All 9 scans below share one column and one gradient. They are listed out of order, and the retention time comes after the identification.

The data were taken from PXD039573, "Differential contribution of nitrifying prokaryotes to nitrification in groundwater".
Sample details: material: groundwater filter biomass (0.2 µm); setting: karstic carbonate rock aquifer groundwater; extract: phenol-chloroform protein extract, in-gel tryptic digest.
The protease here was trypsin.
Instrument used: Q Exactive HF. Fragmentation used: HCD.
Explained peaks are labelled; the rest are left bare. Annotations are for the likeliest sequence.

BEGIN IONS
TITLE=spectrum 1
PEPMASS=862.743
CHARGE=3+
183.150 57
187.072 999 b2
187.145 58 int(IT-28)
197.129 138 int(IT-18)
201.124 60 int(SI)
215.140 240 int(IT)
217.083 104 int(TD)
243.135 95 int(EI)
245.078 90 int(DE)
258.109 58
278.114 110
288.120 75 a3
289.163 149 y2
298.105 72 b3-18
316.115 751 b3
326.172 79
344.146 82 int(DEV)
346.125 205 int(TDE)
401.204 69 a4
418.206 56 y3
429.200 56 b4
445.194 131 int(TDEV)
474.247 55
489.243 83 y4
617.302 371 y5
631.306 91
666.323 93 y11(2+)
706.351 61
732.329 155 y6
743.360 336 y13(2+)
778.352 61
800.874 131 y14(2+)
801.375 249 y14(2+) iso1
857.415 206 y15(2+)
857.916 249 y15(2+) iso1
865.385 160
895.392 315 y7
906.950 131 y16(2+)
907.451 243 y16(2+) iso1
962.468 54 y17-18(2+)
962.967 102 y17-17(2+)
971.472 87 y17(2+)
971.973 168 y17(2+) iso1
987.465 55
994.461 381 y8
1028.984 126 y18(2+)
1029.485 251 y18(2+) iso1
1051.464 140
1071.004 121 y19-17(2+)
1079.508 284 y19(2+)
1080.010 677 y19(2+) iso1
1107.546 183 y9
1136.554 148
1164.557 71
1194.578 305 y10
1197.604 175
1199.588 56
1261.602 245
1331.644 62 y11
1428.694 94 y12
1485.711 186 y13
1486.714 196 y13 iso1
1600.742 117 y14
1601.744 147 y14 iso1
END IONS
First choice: GEEITDEVIDGPHSIVYDQAENR
How sure: 99%
RT (min): 51.3

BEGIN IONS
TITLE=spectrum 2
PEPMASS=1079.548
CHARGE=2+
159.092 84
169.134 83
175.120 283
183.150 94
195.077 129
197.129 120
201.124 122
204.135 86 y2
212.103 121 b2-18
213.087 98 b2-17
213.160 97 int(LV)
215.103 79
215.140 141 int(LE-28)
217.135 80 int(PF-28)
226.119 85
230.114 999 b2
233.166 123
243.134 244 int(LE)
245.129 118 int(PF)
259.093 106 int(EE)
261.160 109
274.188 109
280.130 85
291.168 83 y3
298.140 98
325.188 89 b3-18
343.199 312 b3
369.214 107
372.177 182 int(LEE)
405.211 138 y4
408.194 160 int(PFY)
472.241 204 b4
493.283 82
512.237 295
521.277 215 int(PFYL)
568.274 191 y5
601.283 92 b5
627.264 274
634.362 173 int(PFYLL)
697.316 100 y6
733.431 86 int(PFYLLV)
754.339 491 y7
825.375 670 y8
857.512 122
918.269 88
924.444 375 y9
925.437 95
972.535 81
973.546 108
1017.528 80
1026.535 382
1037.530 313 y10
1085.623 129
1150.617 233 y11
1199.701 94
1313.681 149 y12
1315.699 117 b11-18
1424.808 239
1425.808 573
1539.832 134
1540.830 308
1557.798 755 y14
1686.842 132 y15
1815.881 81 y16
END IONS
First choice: TQLEEPFYLLVAGEYNSGK
How sure: 99%
RT (min): 79.3

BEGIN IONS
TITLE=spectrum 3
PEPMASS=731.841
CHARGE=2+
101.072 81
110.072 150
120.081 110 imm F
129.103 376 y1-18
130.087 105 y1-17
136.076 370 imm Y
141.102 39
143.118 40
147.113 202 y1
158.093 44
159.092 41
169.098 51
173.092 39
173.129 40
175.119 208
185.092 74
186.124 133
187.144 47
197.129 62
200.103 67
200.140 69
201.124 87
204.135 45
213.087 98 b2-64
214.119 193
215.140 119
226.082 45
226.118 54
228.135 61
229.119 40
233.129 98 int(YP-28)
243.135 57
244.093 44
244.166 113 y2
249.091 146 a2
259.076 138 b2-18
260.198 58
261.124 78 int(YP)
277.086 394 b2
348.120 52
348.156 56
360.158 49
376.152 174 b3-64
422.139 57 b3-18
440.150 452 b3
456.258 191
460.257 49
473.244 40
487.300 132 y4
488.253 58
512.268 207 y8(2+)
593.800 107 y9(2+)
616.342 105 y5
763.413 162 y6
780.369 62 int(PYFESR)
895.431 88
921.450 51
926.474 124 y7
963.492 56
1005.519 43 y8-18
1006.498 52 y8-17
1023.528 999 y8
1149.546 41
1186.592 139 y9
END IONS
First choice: M(ox)EYPYFESRPK
How sure: 99%
RT (min): 29.7

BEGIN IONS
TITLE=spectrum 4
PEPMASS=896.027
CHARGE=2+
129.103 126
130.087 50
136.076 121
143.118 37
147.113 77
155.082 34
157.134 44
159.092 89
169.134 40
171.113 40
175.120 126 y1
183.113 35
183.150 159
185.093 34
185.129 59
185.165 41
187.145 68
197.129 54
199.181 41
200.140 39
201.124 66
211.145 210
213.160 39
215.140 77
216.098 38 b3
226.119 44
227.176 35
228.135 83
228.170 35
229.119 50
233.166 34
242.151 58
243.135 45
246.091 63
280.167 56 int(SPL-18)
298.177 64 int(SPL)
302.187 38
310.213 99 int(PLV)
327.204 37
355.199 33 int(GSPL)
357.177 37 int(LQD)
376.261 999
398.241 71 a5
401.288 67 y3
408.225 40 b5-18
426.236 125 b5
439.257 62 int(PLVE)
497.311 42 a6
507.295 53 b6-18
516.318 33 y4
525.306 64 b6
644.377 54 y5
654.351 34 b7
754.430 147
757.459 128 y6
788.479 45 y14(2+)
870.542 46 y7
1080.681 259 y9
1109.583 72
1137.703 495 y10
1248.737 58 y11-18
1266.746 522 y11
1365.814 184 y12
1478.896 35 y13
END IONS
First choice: AGSPLVEGPLILQDILR
How sure: 99%
RT (min): 93.8

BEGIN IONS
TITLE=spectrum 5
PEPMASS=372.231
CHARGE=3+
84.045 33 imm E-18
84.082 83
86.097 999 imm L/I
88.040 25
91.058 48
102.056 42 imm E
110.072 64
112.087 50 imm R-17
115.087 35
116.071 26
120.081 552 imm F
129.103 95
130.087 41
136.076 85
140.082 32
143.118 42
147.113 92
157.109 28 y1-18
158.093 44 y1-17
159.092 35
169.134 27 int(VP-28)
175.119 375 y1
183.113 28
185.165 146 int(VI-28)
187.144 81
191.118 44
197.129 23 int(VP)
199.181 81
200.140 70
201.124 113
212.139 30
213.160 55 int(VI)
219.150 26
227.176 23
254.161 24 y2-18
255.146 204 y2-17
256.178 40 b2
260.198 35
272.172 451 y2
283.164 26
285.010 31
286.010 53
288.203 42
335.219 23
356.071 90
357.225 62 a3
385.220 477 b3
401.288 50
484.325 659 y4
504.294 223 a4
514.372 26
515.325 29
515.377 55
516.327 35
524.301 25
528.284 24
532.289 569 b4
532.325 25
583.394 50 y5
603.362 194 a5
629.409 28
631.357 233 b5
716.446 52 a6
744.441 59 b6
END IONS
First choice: RVEFVIVPR
How sure: 99%
RT (min): 39.0

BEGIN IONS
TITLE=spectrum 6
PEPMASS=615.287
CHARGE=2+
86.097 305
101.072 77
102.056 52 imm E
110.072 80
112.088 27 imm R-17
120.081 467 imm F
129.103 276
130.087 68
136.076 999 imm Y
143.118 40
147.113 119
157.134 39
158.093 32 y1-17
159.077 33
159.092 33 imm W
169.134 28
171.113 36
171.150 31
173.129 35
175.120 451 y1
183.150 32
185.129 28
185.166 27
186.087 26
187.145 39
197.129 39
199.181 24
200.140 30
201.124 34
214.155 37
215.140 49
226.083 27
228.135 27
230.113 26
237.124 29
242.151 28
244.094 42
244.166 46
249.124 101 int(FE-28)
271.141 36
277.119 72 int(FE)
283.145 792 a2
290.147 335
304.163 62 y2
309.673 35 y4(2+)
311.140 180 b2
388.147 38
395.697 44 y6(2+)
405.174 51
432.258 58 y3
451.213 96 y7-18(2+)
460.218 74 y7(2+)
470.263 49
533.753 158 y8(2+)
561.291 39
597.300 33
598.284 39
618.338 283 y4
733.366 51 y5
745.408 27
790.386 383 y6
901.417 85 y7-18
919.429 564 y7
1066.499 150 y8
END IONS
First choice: YFEGDWKER
How sure: 99%
RT (min): 26.9

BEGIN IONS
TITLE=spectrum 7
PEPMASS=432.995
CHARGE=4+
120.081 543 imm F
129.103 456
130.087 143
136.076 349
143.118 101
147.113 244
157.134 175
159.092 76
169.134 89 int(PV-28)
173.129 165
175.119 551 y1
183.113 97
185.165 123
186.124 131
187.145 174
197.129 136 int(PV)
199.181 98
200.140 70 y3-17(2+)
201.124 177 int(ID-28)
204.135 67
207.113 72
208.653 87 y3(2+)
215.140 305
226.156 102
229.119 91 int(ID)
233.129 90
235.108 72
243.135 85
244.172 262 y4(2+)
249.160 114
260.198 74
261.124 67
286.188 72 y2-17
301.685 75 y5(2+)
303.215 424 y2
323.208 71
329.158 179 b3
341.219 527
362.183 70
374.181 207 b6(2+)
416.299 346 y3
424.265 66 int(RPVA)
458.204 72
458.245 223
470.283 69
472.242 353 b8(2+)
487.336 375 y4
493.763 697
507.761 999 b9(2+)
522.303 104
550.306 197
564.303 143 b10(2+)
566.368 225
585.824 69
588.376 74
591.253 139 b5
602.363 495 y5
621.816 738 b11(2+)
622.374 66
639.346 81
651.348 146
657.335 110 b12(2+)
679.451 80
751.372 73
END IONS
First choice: RGDFDRPVAIDALKR
How sure: 99%
RT (min): 33.0

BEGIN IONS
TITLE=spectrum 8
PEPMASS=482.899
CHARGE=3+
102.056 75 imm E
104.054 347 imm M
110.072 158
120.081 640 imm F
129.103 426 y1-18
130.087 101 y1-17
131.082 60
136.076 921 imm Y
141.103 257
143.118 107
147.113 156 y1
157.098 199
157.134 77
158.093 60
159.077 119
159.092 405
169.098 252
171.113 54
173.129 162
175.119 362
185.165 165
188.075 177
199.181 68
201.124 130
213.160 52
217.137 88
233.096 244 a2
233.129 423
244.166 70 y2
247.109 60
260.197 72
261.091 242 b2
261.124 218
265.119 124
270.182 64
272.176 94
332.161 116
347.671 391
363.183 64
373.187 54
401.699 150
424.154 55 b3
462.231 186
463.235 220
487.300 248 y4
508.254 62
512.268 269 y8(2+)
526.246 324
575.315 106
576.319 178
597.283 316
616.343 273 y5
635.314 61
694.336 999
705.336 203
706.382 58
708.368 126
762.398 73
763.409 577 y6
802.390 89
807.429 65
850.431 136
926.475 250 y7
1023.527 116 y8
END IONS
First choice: MEYPYFESRPK
How sure: 99%
RT (min): 34.9

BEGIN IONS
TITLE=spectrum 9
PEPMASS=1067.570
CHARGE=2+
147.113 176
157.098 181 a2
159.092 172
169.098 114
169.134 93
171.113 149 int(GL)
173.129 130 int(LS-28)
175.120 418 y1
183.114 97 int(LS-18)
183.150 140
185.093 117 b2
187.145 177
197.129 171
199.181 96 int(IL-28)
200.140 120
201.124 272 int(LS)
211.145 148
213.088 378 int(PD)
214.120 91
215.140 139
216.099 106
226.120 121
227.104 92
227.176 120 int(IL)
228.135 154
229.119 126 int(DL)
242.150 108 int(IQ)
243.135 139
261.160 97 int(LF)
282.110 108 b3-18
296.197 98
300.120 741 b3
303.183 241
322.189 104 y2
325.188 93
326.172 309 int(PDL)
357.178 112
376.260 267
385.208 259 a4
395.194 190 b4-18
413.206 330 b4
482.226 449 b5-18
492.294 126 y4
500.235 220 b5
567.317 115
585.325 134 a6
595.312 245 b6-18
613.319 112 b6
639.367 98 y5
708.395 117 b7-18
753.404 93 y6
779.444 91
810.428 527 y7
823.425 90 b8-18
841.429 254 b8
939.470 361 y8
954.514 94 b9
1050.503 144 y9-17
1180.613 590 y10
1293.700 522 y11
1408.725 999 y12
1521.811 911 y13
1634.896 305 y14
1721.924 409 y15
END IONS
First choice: SPDLSILDLIQEGNFGLFR
How sure: 99%
RT (min): 103.7